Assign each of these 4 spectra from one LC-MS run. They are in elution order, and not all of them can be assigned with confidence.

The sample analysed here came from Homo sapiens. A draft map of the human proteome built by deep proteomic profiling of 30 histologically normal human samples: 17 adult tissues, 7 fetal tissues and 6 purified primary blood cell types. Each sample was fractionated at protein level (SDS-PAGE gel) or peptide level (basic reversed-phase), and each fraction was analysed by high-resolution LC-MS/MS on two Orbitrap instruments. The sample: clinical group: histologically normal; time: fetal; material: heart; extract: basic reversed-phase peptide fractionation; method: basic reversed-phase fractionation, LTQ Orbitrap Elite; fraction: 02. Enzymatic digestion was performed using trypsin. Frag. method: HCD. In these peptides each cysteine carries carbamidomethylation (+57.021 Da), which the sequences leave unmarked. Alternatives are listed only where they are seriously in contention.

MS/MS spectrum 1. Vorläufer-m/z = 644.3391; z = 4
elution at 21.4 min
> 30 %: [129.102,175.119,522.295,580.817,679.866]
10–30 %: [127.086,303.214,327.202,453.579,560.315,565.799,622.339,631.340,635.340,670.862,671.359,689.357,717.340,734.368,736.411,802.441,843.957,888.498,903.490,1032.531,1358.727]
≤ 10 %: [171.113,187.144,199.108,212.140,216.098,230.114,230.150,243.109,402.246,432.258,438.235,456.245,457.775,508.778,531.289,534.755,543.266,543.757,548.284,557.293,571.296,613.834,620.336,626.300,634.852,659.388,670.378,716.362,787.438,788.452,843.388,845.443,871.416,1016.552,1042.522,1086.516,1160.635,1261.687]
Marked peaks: 175.12 (y1) | 303.21 (y2) | 432.26 (y3) | 560.32 (y4) | 689.36 (y5) | 802.44 (y6) | 903.49 (y7) | 1032.53 (y8) | 1160.64 (y9) | 580.82 (y9++) | 631.34 (y10++) | 1358.73 (y11) | 679.87 (y11++) | 453.58 (y11+++) | 736.41 (y12++) | 843.96 (y14++) | 230.15 (b2) | 717.34 (b6) | 622.34 (y10-H2O++) | 670.86 (y11-H2O++) | 212.14 (b2-H2O) | 871.42 (b7-NH3) | 543.27 (b9-H2O++) | 543.76 (b9-NH3++) | 171.11 (PT-CO internal) | 199.11 (PT internal) | 216.10 (NT internal) | 230.11 (TQ internal) | 327.20 (PTK internal) | 456.25 (PTKE internal) | 557.29 (PTKET internal) | 670.38 (PTKETI internal) | 671.36 (y11-H2O++ 13C)
Proposed peptide: KTETQEK[+43.0058]NTLPTKETIEQEKR
Match probability: 0.80
Also possible: [+43.0058]-KTETQEKNTLPTKETIEQEKR - 0.20
Localization is not certain.
Precursor neutral mass: 2573.327 Da

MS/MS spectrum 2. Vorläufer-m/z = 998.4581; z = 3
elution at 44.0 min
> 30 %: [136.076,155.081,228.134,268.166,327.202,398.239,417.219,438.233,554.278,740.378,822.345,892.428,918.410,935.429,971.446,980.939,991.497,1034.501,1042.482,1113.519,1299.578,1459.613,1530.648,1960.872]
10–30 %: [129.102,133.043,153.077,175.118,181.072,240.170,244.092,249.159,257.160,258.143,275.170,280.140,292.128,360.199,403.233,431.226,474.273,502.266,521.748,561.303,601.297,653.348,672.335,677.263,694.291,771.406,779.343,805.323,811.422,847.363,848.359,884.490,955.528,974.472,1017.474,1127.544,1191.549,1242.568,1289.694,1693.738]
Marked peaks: 175.12 (y1) | 360.20 (y3) | 417.22 (y4) | 554.28 (y5) | 653.35 (y6) | 740.38 (y7) | 811.42 (y8) | 971.45 (y9) | 1042.48 (y10) | 521.75 (y10++) | 1113.52 (y11) | 1242.57 (y12) | 1299.58 (y13) | 1459.61 (y14) | 1530.65 (y15) | 847.36 (y16++) | 1960.87 (y19) | 980.94 (y19++) | 258.14 (ASV internal) | 268.17 (PGL internal) | 431.23 (PGLY internal) | 502.27 (PGLYA internal) | 133.04 (Imm-C(cam)) | 136.08 (Imm-Y)
Proposed peptide: [+42.0106]-HVNGQDQIVPGLYACGEAACASVHGANR
Match probability: 0.99
Also possible: nothing close
Modifications: acetylation on the N-terminus | Theoretical neutral mass: 2992.3668 Da | Explained intensity: 43% | Bond coverage: 16 of 27 | Precursor neutral mass: 2992.352 Da | Residues the ladder does not order: H1-V9, P10-L12, A26-N27

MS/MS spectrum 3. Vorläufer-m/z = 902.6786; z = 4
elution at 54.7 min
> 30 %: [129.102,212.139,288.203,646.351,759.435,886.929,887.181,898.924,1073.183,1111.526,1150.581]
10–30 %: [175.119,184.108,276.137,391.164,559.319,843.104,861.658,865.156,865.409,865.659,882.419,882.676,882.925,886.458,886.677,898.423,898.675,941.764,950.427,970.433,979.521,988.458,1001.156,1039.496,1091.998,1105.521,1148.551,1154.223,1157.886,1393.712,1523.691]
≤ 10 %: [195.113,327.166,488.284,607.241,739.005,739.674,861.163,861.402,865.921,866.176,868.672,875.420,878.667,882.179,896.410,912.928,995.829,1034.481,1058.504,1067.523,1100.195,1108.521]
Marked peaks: 175.12 (y1) | 288.20 (y2) | 488.28 (y4) | 559.32 (y5) | 646.35 (y6) | 759.44 (y7) | 979.52 (y9) | 1150.58 (y11) | 1393.71 (y13) | 843.10 (y22+++) | 1001.16 (y26+++) | 1039.50 (y27+++) | 1073.18 (y28+++) | 1111.53 (y29+++) | 1154.22 (y30+++) | 865.92 (y30++++) | 276.14 (b2) | 391.16 (b3) | 607.24 (b5) | 739.01 (b18+++) | 950.43 (b24+++) | 212.14 (b2-CH4SO) | 327.17 (b3-CH4SO) | 886.68 (parent-CH4SO++++) | 898.42 (parent-NH3++++) | 866.18 (y30++++ 13C) | 886.93 (parent-CH4SO++++ 13C) | 887.18 (parent-CH4SO++++ 13C2) | 898.68 (parent-NH3++++ 13C) | 898.92 (parent-NH3++++ 13C2)
Proposed peptide: M[+15.9949]KDTDSEEEIREAFRVFDKDGNGYISAAELR
Match probability: 0.99
Also possible: nothing close
Modifications: oxidation on M1 | Theoretical neutral mass: 3606.6897 Da | Explained intensity: 64% | Bond coverage: 15 of 30 | Precursor neutral mass: 3606.685 Da | Residues the ladder does not order: S6-E9, I10-D18, K19-D20, G21-N22, G23-Y24, A28-E29

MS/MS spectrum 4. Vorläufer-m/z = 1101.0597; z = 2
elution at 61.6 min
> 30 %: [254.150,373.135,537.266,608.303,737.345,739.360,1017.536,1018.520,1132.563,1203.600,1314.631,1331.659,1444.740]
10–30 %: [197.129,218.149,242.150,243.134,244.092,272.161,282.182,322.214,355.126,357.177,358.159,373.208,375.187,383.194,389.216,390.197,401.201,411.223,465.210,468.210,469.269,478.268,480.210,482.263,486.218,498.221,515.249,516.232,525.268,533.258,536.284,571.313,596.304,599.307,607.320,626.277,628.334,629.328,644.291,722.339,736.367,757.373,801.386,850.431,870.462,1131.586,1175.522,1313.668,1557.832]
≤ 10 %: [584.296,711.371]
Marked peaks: 218.15 (y2) | 390.20 (y4) | 537.27 (y5) | 608.30 (y6) | 737.35 (y7) | 850.43 (y8) | 1018.52 (y10) | 1132.56 (y11) | 1203.60 (y12) | 1331.66 (y13) | 1444.74 (y14) | 1557.83 (y15) | 272.16 (b3) | 401.20 (b4) | 516.23 (b5) | 644.29 (b6) | 757.37 (b7) | 870.46 (b8) | 1314.63 (y13-NH3) | 254.15 (b3-H2O) | 383.19 (b4-H2O) | 498.22 (b5-H2O) | 626.28 (b6-H2O) | 739.36 (b7-H2O) | 373.21 (a4) | 242.15 (QI internal) | 243.13 (LE internal) | 244.09 (DQ internal) | 282.18 (PAL internal) | 355.13 (EDQ-H2O internal) | 357.18 (DQI internal) | 358.16 (LED internal) | 373.14 (EDQ internal) | 411.22 (PALE internal) | 482.26 (PALEA internal) | 486.22 (LEDQ internal) | 629.33 (PALEAF internal)
Proposed peptide: GTLEDQIIQANPALEAFGN[+0.9840]AK
Match probability: 0.99
Also possible: nothing close
Modifications: deamidation on N19 | Theoretical neutral mass: 2200.1012 Da | Explained intensity: 73% | Bond coverage: 15 of 20 | Precursor neutral mass: 2200.105 Da | Residues the ladder does not order: G1-L3, P12-A13, G18-N19, A20-K21